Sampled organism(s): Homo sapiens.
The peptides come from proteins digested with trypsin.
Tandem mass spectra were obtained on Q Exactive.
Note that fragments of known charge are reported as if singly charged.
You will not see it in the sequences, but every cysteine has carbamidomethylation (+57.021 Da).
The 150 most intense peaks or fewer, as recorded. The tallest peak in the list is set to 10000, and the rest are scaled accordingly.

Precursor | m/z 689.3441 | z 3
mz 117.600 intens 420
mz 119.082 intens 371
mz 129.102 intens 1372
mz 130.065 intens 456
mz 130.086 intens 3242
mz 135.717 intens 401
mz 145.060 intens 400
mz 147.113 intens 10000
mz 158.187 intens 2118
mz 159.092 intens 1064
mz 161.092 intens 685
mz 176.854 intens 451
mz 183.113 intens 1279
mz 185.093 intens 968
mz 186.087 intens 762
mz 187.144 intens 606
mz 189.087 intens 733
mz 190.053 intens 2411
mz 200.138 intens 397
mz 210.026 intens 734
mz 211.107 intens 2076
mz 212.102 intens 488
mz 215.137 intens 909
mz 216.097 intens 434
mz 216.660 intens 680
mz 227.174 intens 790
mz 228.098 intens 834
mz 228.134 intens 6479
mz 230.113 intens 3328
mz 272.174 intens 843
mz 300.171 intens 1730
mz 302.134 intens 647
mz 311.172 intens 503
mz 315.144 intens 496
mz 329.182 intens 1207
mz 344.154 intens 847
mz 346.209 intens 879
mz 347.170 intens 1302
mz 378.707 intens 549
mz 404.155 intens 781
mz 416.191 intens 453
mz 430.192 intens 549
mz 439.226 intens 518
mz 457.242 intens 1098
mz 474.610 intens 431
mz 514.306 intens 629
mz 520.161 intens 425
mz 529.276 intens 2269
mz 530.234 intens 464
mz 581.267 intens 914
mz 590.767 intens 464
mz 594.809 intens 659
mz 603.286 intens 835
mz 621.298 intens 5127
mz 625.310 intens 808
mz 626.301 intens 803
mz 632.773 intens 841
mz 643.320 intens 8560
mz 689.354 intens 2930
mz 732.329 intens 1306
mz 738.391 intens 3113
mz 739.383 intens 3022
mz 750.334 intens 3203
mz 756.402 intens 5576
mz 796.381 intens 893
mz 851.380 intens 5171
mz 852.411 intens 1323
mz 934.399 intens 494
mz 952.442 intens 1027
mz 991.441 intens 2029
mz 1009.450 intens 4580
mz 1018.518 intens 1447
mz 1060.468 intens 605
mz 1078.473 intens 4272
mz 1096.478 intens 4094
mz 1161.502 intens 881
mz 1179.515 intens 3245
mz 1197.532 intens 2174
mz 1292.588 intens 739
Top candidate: INTQWLLTSGTTEANAW(diox)K (strong, 90%)
Monoisotopic mass: 2065.0116 Da
Precursor mass error: -0.6 ppm
Matched intensity: 81%
Bond coverage: 13 of 17
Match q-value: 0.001
Source protein: Streptavidin (P22629)
Protein's organism: Streptomyces avidinii
Neutral mass: 2065.010 Da
Ion assignments: 147.113 [y1] | 643.320 [b5] | 228.134 [b2] | 756.402 [b6] | 851.380 [y7] | 621.298 [y5] | 1009.450 [y9] | 1078.473 [y10-H2O] | 1096.478 [y10] | 230.113 [int TQ] | 1179.515 [y11-H2O] | 130.086 [y1-NH3] | 750.334 [y6] | 738.391 [b6-H2O] | 739.383 [b6-NH3] | 529.276 [int TQWL] | 1197.532 [y11] | 211.107 [b2-NH3] | 991.441 [y9-H2O] | 300.171 [int WL] | 129.102 [y1-H2O] | 732.329 [y6-H2O] | 347.170 [y2-H2O] | 329.182 [b3] | 457.242 [b4] | 159.092 [Imm-W] | 952.442 [y8] | 215.137 [int LT] | 796.381 [y14-H2O(2+)] | 344.154 [int NTQ] | 272.174 [int WL-CO] | 625.310 [b5-H2O] | 626.301 [b5-NH3] | 227.174 [int LL] | 404.155 [int NAW(diox)] | 186.087 [int AN] | 1292.588 [y12-H2O] | 189.087 [int TS] | 161.092 [int TS-CO] | 302.134 [int TEA] | 187.144 [int LT-CO] | 439.226 [b4-H2O] | 311.172 [b3-H2O] | 315.144 [int QW] | 212.102 [int TQ-H2O] | 530.234 [int NTQW] | 590.767 [y11-NH3(2+)] | 416.191 [int TQW] | 216.097 [int NT] | 145.060 [int SG] | 200.138 [a2]